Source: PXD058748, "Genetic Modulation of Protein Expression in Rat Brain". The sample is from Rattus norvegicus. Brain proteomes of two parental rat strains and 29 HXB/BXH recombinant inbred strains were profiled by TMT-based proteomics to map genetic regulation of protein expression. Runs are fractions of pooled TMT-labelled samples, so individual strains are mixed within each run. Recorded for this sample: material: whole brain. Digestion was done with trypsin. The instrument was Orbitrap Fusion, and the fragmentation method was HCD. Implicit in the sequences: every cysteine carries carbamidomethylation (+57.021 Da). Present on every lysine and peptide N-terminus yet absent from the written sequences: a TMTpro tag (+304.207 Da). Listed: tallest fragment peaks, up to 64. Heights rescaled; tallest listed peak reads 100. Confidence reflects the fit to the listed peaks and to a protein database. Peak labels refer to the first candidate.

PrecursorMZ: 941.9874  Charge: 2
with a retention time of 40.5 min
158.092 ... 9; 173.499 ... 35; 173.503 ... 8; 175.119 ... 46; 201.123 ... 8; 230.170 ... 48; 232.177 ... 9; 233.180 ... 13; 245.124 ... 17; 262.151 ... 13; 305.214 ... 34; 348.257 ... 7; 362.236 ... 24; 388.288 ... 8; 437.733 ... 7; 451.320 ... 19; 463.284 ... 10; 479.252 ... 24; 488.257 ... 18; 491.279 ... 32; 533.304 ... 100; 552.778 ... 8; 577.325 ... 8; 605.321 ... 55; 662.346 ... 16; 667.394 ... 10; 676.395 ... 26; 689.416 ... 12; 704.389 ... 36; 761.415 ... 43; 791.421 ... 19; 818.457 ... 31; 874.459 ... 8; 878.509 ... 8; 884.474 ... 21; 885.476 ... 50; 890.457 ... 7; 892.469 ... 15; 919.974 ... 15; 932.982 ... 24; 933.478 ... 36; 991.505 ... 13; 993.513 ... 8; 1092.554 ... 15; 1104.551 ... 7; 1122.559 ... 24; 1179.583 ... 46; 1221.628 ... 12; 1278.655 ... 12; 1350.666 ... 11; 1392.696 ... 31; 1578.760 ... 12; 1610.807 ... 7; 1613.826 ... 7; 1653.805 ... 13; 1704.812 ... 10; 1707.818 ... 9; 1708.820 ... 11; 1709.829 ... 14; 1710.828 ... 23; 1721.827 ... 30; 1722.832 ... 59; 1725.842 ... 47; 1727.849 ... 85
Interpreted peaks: 175.12: y1, 262.15: y2, 533.30: y5, 662.35: y6, 761.42: y7, 890.46: y8, 991.51: y9, 1092.55: y10, 1179.58: y11, 1278.66: y12, 1392.70: y13, 362.24: b1, 491.28: b2, 605.32: b3, 704.39: b4, 791.42: b5, 892.47: b6, 993.51: b7, 1122.56: b8, 1221.63: b9, 1350.67: b10, 158.09: y1-NH3, 245.12: y2-NH3, 874.46: b6-H2O, 1104.55: b8-H2O, 463.28: a2, 577.33: a3, 676.40: a4, 932.98: precursor-H2O^2, 933.48: precursor-NH3^2, 201.12: int. LS, 305.21: intact tag
Best match: GENVSTTEVEGTLSR
How sure: high, 99%
Chemical formula: C71[13C]7H132N20[15N]2O31
Calculated mass: 1881.9604 Da
Mass error: -0.1 ppm
Backbone bonds with an ion: 12 of 14
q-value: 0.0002
Source protein: Arachidonate--CoA ligase (Slc27a4, A6JTS4)
Measured neutral mass: 1881.960 Da
Residues whose order the peaks leave open: G11-L13